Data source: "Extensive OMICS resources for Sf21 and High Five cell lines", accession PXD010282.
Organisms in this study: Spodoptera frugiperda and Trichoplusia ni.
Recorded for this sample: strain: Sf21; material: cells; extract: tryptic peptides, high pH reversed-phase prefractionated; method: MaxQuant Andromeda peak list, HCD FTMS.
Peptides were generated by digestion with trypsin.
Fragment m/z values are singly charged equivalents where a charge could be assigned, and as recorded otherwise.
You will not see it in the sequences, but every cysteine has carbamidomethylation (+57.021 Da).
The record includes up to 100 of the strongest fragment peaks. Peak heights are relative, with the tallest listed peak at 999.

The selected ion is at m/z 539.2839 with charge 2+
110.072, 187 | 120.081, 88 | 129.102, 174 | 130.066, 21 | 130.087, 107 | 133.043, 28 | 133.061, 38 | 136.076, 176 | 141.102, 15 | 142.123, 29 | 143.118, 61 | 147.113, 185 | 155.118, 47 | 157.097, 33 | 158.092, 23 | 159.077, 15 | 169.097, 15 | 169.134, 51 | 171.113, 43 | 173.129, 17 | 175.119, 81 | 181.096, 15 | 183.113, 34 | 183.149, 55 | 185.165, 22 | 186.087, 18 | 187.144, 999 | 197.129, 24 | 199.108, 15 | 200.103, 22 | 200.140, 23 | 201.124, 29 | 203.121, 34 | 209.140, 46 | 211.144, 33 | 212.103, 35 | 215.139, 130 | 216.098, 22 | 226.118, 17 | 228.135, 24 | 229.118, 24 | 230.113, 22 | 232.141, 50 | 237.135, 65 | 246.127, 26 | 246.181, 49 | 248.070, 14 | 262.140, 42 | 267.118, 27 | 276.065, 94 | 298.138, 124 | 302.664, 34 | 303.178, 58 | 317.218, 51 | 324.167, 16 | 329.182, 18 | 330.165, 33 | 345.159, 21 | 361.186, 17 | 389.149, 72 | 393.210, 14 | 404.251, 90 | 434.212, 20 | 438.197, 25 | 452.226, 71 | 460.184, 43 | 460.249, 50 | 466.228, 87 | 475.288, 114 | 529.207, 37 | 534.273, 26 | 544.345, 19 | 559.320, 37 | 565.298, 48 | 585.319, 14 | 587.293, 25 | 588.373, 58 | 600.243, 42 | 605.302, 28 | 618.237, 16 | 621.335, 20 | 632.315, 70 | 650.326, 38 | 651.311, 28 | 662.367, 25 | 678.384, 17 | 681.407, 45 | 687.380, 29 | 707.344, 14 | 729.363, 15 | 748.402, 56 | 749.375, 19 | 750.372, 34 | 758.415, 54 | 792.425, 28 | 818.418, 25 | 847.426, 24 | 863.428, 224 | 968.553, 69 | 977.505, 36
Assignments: 187.14 a2; 863.43 y8; 147.11 y1; 129.10 y1-H2O; 215.14 b2; 475.29 y5; 130.09 y1-NH3; 404.25 y4; 389.15 internal-LDC; 588.37 y6; 748.40 y7; 317.22 y3; 246.18 y2; 460.18 internal-DCIA; 212.10 internal-ASA-H2O; 330.17 b3; 133.04 imm C(cam); 197.13 b2-H2O; 230.11 internal-ASA; 345.16 internal-CIA; 329.18 internal-ASAV
ID: TLDCIASAVK
Probability: 99%
Not ruled out: none found
PTMs: only the fixed ones
Calculated monoisotopic mass: 1076.5536 Da
Mass error: -0.3 ppm
Share of listed intensity explained: 45%
Backbone bonds with an ion: 8 of 9
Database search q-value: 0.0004
Measured neutral mass: 1076.553 Da